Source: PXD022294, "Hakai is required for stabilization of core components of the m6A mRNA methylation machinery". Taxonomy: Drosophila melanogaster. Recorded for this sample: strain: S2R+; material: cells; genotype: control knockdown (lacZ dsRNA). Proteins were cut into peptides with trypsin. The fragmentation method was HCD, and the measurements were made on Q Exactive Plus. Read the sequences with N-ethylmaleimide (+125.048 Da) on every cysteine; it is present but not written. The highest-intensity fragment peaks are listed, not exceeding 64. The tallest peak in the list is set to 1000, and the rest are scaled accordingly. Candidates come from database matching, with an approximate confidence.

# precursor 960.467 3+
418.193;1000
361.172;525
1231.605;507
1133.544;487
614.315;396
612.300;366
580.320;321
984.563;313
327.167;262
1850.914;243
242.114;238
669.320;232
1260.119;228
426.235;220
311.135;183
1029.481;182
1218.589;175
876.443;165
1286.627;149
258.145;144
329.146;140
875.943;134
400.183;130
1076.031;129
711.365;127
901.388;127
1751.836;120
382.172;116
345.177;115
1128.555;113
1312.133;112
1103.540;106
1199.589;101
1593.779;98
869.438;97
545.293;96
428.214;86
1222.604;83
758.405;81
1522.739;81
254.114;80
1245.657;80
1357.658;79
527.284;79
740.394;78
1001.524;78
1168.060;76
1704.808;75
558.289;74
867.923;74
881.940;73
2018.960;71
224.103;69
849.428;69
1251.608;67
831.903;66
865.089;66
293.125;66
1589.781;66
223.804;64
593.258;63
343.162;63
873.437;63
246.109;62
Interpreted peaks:
- y4, 361.172
- y5 +G, 418.193
- y7 +PV, 614.315
- y10 +GDD, 901.388
- y11 +K, 1029.481
- y12 +V, 1128.555
- y13 +A, 1199.589
- y14 +S, 1286.627
- y15 +A, 1357.658
- y25 2+, 1168.060
- y26 2+ +T, 1218.589
- b3 +SAV, 258.145
- b4 +S, 345.177
- b6 +VT, 545.293
- b9 +GGV, 758.405
- b10 +D, 873.437
- b11 +K, 1001.524
- b16, 1522.739
- b17 +A, 1593.779
- b19 +SA, 1751.836
- b20 +V, 1850.914
- b23 2+ +KGD, 1076.031
- b24 2+ +D, 1133.544
- b26 2+ +PV, 1231.605
- b27 2+ +G, 1260.119
- y3-H2O, 246.109
- y4-H2O, 343.162
- y5-H2O, 400.183
- b4-H2O, 327.167
- b5-H2O, 426.235
- b6-H2O, 527.284
- b9-H2O, 740.394
- b18-H2O 2+, 831.903
- b26-H2O 2+, 1222.604
- b27-NH3 2+, 1251.608
- internal GPS-H2O, 224.103
- internal GPS, 242.114
- internal GGVD, 329.146
- internal DKPS, 428.214
- internal PSSSYA, 593.258
Peptide: SAVSVTGGVDKPSSSYASAVKGDDPVGPSSA - 99%
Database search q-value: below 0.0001
Taxon: Drosophila melanogaster
Residues the ladder does not order: S1-V3, G7-V9, P12-Y16, G22-D23, P25-V26, P28-A31